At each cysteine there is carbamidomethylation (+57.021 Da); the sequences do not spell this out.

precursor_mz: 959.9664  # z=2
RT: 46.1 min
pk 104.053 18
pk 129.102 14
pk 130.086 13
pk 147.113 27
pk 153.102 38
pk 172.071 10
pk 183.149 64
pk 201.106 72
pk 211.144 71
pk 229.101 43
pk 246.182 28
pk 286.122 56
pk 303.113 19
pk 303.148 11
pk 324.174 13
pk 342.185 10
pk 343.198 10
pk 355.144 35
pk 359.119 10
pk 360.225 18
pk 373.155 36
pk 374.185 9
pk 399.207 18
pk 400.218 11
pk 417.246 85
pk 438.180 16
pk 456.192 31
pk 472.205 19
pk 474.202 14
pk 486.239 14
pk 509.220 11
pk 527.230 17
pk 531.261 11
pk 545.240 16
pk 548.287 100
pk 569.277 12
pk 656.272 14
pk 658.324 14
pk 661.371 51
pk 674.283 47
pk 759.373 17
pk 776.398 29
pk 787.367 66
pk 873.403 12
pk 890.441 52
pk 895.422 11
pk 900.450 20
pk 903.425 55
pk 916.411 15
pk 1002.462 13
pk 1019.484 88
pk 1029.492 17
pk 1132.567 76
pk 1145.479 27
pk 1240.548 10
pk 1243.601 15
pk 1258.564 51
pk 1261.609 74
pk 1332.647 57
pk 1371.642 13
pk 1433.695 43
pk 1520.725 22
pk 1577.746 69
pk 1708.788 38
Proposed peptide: IPMGSTAEIENDIMGNVK (99%)
PTMs: none | Chemical formula: C80H135N21O29S2 | Calculated monoisotopic mass: 1917.9176 Da | Cleavages seen: 17 of 17 | Residues whose order the peaks leave open: none
Peak identities: 147.113 = y1, 246.182 = y2, 360.225 = y3, 417.246 = y4, 548.287 = y5, 661.371 = y6, 776.398 = y7, 890.441 = y8, 1019.484 = y9, 1132.567 = y10, 1261.609 = y11, 1332.647 = y12, 1433.695 = y13, 1520.725 = y14, 1577.746 = y15, 1708.788 = y16, 903.425 = y17(2+), 211.144 = b2, 342.185 = b3, 399.207 = b4, 486.239 = b5, 658.324 = b7, 787.367 = b8, 900.450 = b9, 1029.492 = b10, 1258.564 = b12, 1371.642 = b13, 129.102 = y1-H2O, 130.086 = y1-NH3, 343.198 = y3-NH3, 400.218 = y4-NH3, 531.261 = y5-NH3, 759.373 = y7-NH3, 1002.462 = y9-NH3, 1243.601 = y11-H2O, 324.174 = b3-H2O, 569.277 = b6-H2O, 1240.548 = b12-H2O, 183.149 = a2, 172.071 = internal GN, 201.106 = internal PM-CO, 229.101 = internal PM, 286.122 = internal PMG, 303.113 = internal MGN, 359.119 = internal END, 373.155 = internal PMGS, 472.205 = internal IEND, 474.202 = internal NDIM, 545.240 = internal PMGSTA, 104.053 = imm. M

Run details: The sample material stems from Prevotella intermedia ATCC 25611 = DSM 20706. The sample: strain: ATCC 25611. Protein digestion was performed with trypsin. Acquired on Orbitrap Fusion Lumos.